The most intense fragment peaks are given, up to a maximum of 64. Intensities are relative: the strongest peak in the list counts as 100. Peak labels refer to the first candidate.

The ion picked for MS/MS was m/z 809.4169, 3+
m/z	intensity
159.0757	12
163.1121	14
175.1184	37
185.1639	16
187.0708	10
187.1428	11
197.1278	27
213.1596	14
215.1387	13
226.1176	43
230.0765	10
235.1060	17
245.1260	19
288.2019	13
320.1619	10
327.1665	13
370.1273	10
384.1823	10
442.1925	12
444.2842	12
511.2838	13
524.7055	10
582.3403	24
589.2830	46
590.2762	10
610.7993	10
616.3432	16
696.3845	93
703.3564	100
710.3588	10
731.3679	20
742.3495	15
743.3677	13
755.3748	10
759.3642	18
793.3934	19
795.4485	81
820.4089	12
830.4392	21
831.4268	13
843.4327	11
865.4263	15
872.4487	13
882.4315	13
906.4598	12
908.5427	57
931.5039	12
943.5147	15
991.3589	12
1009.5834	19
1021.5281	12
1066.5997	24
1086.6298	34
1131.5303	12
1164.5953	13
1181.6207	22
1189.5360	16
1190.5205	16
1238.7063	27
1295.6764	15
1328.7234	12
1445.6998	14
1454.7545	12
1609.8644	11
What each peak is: y1 (175.1184), y2 (288.2019), y4 (582.3403), y5 (696.3845), y6 (795.4485), y7 (908.5427), y8 (1009.5834), y9 (1066.5997), y10 (1181.6207), y11 (1295.6764), b7 (759.3642), b8 (872.4487), y10-NH3 (1164.5953), b7-NH3 (742.3495), a2 (235.1060), a7 (731.3679), int. PQT (327.1665), int. DPQT (442.1925)
First choice: FDPQTGLLTGTNDGTLVNFFLR
Estimated confidence: confident
Lower-ranked matches: none
PTMs: none
Elemental formula: C110H168N28O34
Theoretical neutral mass: 2425.2278 Da
Intensity explained: 39%
Cleavages seen: 12 of 21
Neutral mass: 2425.229 Da

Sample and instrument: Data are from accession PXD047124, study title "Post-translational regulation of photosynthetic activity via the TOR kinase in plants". Sample from Nicotiana benthamiana. Experimental condition: material: leaf; treatment: biotin labelling; extract: streptavidin enrichment of biotinylated proteins. Digested with trypsin. MS/MS on Q Exactive, fragmentation by HCD.